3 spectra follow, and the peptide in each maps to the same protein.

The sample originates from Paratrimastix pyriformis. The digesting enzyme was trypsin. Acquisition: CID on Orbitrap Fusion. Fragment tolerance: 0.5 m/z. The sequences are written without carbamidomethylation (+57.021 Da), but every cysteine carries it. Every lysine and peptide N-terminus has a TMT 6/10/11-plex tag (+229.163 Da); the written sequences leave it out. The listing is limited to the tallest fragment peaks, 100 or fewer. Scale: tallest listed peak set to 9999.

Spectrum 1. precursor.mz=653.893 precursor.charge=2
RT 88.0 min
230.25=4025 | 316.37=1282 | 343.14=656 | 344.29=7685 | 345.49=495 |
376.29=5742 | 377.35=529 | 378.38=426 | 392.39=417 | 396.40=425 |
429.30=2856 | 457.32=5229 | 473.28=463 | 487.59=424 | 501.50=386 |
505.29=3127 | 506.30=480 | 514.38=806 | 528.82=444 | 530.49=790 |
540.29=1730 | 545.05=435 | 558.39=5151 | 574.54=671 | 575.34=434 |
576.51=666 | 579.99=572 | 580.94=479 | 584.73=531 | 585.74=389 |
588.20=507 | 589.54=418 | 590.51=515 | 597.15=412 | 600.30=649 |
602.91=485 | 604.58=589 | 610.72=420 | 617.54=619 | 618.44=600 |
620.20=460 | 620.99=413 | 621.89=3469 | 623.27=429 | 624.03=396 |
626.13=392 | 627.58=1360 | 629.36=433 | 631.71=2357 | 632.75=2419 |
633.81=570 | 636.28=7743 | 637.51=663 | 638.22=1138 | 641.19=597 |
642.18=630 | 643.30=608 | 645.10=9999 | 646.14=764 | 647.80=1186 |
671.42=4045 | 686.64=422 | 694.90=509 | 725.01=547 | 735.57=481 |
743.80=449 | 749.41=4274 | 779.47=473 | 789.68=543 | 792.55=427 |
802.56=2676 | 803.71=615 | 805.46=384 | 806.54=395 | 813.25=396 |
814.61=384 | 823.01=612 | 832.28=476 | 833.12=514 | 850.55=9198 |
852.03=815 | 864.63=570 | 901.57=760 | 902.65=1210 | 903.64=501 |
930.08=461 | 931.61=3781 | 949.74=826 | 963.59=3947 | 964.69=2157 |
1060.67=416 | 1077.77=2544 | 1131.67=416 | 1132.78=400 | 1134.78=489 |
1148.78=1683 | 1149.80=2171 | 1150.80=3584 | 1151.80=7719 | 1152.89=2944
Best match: NITIMEK
Certainty: confident, 99%
Other candidates: none
Ion assignments: 316.37 [a(1)]; 344.29 [b(1)]; 376.29 [y(1)]; 377.35 [y(1) isotope]; 429.30 [a(2)]; 457.32 [b(2)]; 505.29 [y(2)]; 506.30 [y(2) isotope]; 540.29 [b(3)-H2O]; 558.39 [b(3)]; 636.28 [y(3)]; 645.10 [parent-H2O^2+]; 671.42 [b(4)]; 749.41 [y(4)]; 802.56 [b(5)]; 803.71 [b(5) isotope]; 850.55 [y(5)]; 931.61 [b(6)]; 963.59 [y(6)]; 964.69 [y(6) isotope]

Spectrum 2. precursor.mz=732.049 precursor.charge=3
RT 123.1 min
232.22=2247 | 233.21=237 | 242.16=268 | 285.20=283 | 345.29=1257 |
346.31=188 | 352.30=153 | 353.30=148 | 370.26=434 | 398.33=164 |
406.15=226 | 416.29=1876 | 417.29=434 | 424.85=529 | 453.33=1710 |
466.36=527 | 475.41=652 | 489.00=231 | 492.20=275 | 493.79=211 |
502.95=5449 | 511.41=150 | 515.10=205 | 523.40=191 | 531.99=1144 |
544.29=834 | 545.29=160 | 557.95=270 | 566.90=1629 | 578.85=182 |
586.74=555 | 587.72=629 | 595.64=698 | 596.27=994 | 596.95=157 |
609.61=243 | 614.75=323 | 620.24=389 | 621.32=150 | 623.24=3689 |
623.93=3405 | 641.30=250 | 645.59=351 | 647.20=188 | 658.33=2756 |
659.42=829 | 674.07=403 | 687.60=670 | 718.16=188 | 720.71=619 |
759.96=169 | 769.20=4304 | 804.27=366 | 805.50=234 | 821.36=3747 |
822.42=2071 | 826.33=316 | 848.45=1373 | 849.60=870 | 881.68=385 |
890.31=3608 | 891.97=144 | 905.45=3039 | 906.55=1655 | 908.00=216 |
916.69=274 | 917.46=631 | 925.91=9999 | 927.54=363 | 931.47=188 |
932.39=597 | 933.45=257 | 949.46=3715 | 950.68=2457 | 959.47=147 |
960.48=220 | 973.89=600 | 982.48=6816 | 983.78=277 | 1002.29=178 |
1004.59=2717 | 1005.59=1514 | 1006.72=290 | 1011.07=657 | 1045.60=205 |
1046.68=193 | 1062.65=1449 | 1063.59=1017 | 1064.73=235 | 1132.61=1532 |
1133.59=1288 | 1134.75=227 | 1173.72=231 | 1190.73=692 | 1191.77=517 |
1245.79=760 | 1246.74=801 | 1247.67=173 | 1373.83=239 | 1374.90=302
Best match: MMQDLGVQIQYNQALGR
Certainty: confident, 99%
Other candidates: none
Ion assignments: 232.22 [y(2)]; 345.29 [y(3)]; 416.29 [y(4)]; 417.29 [y(4) isotope]; 453.33 [b(6)^2+]; 475.41 [y(8)^2+]; 492.20 [b(2)]; 502.95 [b(7)^2+]; 531.99 [y(9)^2+]; 544.29 [y(5)]; 545.29 [y(5) isotope]; 566.90 [b(8)^2+]; 596.27 [y(10)^2+]; 623.24 [b(9)^2+]; 645.59 [y(11)^2+]; 658.33 [y(6)]; 659.42 [y(6) isotope]; 674.07 [y(12)^2+]; 769.20 [b(11)^2+]; 821.36 [y(7)]; 822.42 [y(7) isotope]; 848.45 [b(5)]; 849.60 [b(5) isotope]; 890.31 [b(13)^2+]; 905.45 [b(6)]; 906.55 [b(6) isotope]; 917.46 [y(16)^2+]; 925.91 [b(14)^2+]; 949.46 [y(8)]; 982.48 [b(15)^2+]; 1004.59 [b(7)]; 1005.59 [b(7) isotope]; 1045.60 [y(9)-NH3]; 1062.65 [y(9)]; 1063.59 [y(9) isotope]; 1132.61 [b(8)]; 1133.59 [b(8) isotope]; 1190.73 [y(10)]; 1191.77 [y(10) isotope]; 1245.79 [b(9)]; 1373.83 [b(10)]

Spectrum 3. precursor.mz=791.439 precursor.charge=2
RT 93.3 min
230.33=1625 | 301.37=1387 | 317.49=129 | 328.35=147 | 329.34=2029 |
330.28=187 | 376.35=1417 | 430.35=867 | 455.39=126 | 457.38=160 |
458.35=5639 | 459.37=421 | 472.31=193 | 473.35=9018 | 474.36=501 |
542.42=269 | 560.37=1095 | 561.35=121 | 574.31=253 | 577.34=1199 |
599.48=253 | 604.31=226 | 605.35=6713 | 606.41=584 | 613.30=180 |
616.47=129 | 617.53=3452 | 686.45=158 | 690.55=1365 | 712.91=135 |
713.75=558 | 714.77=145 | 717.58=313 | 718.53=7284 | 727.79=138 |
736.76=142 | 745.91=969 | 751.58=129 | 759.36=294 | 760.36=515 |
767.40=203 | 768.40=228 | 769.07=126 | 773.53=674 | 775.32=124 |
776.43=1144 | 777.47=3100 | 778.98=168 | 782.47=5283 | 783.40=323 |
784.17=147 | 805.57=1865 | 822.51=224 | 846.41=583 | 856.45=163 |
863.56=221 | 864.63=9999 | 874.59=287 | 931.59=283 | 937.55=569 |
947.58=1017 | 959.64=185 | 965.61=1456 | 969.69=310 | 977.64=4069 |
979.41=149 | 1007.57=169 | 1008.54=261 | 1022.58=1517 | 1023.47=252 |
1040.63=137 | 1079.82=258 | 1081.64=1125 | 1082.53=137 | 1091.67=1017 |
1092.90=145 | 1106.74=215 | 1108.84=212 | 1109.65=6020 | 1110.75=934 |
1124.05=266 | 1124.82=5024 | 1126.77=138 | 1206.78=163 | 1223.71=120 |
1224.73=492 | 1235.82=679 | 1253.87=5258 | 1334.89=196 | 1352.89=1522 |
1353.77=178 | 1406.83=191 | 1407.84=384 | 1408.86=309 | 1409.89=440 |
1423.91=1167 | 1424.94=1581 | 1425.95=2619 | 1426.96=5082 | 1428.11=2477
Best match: VEFISCGSPK
Certainty: confident, 99%
Other candidates: none
Ion assignments: 301.37 [a(1)]; 329.34 [b(1)]; 376.35 [y(1)]; 430.35 [a(2)]; 458.35 [b(2)]; 459.37 [b(2) isotope]; 473.35 [y(2)]; 474.36 [y(2) isotope]; 542.42 [y(3)-H2O]; 560.37 [y(3)]; 561.35 [y(3) isotope]; 577.34 [a(3)]; 599.48 [y(4)-H2O]; 605.35 [b(3)]; 606.41 [b(3) isotope]; 617.53 [y(4)]; 690.55 [a(4)]; 718.53 [b(4)]; 777.47 [y(5)]; 782.47 [parent-H2O^2+]; 805.57 [b(5)]; 864.63 [y(6)]; 937.55 [a(6)]; 947.58 [b(6)-H2O]; 965.61 [b(6)]; 977.64 [y(7)]; 1022.58 [b(7)]; 1023.47 [b(7) isotope]; 1081.64 [a(8)]; 1091.67 [b(8)-H2O]; 1106.74 [y(8)-H2O]; 1109.65 [b(8)]; 1110.75 [b(8) isotope]; 1124.82 [y(8)]; 1235.82 [y(9)-H2O]; 1253.87 [y(9)]

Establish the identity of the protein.
dihydropyrimidine dehydrogenase (NADP(+)) (PAPYR_2780, A0ABQ8UP25).

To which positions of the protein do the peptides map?
NITIMEK (208-214), MMQDLGVQIQYNQALGR (242-258), VEFISCGSPK (379-388).

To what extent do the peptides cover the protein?
Together they cover 34 out of 1051 residues (3%).